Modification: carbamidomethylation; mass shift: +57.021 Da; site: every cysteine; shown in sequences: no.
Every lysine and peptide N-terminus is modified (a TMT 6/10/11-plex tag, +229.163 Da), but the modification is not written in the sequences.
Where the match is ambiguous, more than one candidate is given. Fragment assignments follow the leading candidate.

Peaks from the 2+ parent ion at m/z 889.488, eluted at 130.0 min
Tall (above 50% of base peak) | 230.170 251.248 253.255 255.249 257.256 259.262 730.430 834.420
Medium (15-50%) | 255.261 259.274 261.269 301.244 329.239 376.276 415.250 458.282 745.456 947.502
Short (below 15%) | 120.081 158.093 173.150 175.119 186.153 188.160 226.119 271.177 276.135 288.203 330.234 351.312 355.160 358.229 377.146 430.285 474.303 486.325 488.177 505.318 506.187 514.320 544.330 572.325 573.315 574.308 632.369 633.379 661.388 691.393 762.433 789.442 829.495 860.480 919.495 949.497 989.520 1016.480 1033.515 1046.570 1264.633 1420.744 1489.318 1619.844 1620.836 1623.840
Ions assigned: 175.119 y1 +R; 288.203 y2 +L; 474.303 y4 +SV; 632.369 y6 +GT; 745.456 y7 +L; 860.480 y8 +D; 989.520 y9 +E; 1420.744 y13; 358.229 b1 +Q; 415.250 b2 +G; 514.320 b3 +V; 661.388 b4 +F; 789.442 b5 +Q; 1033.515 b7 +ED; 158.093 y1-NH3; 271.177 y2-NH3; 1016.480 b7-NH3; 330.234 a1; 486.325 a3; 120.081 immonium F; 230.170 tag ion
Peptide candidates:
- QGVFQEDLGTSVLR - 0.99
Monoisotopic mass: 1776.9573 Da
Backbone bonds with an ion: 11 of 13
Protein match: Hemicentin (MGAL_10B080493, A0A8B6D6P0)
Location: 1764-1777
Taxon: Mytilus galloprovincialis
Observed mass: 1776.961 Da
Order taken from the database: G9-T10, S11-V12

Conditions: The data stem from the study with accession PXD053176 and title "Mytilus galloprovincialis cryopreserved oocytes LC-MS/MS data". The specimen is from Mytilus galloprovincialis. Recorded for this sample: material: oocytes; multiplexed conditions: seawater control, DMSO 1.5 M, ethylene glycol 1.5 M, each cryoprotectant with flash freezing or monitored slow freezing; fraction: 4. The digest was prepared with trypsin. MS instrument: LTQ Orbitrap Elite.